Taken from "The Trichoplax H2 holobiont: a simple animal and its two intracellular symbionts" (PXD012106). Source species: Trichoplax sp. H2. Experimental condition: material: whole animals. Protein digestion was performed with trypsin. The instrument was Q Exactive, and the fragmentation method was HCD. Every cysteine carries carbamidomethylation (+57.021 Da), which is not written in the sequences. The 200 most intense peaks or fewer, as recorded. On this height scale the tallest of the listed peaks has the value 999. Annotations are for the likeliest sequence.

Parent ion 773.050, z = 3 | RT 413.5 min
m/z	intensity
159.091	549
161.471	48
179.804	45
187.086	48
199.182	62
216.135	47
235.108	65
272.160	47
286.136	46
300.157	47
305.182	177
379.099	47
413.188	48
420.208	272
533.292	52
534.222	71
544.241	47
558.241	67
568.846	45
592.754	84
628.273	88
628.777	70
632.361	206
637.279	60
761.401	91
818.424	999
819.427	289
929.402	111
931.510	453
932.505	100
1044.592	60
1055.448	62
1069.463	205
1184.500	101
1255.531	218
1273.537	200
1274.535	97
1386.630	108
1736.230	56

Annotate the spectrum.
y8: 818.424
immonium W: 159.091
y9: 931.510
y8 M+1: 819.427
y4: 420.208
b11-H2O: 1255.531
y6: 632.361
b11: 1273.537
y3: 305.182
b8: 929.402
b12: 1386.630
b10-H2O: 1184.500
b11 M+1: 1274.535
y7: 761.401
b11-H2O++: 628.273
b10-H2O++: 592.754
b11-H2O++ M+1: 628.777
b9++: 558.241
b2: 235.108
b11++: 637.279
y10: 1044.592
y5: 533.292
y2-H2O: 216.135
int(SAI): 272.160
int(EDLW): 544.241
int(LGE): 300.157

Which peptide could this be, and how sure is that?
1) SFAEHEDLWSAILGEVLDASK: very strong

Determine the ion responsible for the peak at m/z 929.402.
The peak at m/z 929.402 comes from b8, that is, the first 8 residues (SFAEHEDL), charge 1+.